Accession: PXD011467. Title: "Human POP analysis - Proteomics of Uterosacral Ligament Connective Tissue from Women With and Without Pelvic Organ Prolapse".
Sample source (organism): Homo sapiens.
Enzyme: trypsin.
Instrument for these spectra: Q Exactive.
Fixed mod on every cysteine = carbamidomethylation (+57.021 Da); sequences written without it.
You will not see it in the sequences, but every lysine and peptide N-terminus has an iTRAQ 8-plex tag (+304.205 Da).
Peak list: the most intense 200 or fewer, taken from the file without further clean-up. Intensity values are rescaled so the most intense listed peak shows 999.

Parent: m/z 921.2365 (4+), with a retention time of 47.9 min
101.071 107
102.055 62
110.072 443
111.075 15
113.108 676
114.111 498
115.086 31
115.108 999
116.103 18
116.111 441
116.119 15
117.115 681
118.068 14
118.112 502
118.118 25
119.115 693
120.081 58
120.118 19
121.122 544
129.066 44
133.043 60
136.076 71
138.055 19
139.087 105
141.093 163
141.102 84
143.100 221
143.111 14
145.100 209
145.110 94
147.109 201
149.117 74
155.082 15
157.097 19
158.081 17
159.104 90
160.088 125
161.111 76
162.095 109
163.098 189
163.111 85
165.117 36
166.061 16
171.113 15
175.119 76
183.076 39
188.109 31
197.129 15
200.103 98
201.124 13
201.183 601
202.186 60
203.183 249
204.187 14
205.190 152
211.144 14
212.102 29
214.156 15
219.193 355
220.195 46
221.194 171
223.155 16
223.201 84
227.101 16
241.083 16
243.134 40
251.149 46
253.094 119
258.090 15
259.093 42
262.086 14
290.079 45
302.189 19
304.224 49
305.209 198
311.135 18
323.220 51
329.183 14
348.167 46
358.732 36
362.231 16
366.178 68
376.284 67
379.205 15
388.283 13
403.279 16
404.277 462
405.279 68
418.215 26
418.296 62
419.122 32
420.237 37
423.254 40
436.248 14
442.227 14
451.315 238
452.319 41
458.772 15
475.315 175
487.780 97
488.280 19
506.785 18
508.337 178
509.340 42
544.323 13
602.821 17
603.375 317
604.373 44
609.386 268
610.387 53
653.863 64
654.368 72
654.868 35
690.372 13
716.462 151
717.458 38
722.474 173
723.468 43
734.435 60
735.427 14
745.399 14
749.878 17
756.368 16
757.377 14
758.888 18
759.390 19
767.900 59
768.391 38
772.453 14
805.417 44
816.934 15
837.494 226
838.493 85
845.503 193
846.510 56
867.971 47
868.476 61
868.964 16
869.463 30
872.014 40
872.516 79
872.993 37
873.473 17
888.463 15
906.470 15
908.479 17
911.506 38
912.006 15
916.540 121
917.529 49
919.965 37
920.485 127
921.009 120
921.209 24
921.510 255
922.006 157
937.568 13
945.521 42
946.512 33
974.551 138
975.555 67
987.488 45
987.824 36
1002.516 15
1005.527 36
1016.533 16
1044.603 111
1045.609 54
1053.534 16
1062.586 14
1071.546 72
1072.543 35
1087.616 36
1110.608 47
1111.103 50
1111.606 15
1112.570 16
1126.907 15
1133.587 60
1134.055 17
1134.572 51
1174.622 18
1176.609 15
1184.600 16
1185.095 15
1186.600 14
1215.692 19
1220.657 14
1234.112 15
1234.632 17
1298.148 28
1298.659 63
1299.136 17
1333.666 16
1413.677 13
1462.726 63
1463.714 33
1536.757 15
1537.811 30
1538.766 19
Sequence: VAQLEAQCQ(deam)EPCKDTVQIHDITGK
Confidence: 80%
Lower-ranked matches: VAQLEAQCQEPCKDTVQIHDITGK via the M+1 peak, 15%
A deamidated peptide is hard to tell from a heavier isotope of the unmodified one.
Precursor neutral mass: 3680.917 Da
Matched peaks for the leading candidate: [(451.315, "y1"), (508.337, "y2"), (609.386, "y3"), (722.474, "y4"), (837.494, "y5"), (974.551, "y6"), (487.780, "y6^2+"), (544.323, "y7^2+"), (1215.692, "y8"), (1110.608, "y14^2+"), (404.277, "b1"), (475.315, "b2"), (603.375, "b3"), (716.462, "b4"), (845.503, "b5"), (916.540, "b6"), (1044.603, "b7"), (1333.666, "b9"), (1462.726, "b10"), (1134.055, "b14^2+"), (1184.600, "b15^2+"), (1234.112, "b16^2+"), (1298.148, "b17^2+"), (987.488, "b20^3+"), (1186.600, "b8-18"), (376.284, "a1"), (329.183, "int(TVQ)"), (366.178, "int(IHD)"), (379.205, "int(QIH)"), (419.122, "int(CQ(deam)E)"), (442.227, "int(AQLE)"), (805.417, "int(PCKD)"), (1005.527, "int(PCKDTV)"), (101.071, "immonium Q"), (102.055, "immonium E"), (110.072, "immonium H"), (133.043, "immonium C(cam)"), (305.209, "tag ion"), (113.108, "tag reporter"), (114.111, "tag reporter"), (115.108, "tag reporter"), (116.103, "tag reporter"), (116.111, "tag reporter"), (116.119, "tag reporter"), (117.115, "tag reporter"), (118.112, "tag reporter"), (118.118, "tag reporter"), (119.115, "tag reporter"), (120.118, "tag reporter"), (121.122, "tag reporter"), (111.075, "immonium H isotope"), (405.279, "b1 isotope"), (452.319, "y1 isotope"), (488.280, "y6^2+ isotope"), (509.340, "y2 isotope"), (604.373, "b3 isotope"), (610.387, "y3 isotope"), (838.493, "y5 isotope"), (846.510, "b5 isotope"), (975.555, "y6 isotope"), (987.824, "b20^3+ isotope"), (1045.609, "b7 isotope"), (1111.103, "y14^2+ isotope"), (1111.606, "y14^2+ 2nd isotope"), (1185.095, "b15^2+ isotope"), (1298.659, "b17^2+ isotope")]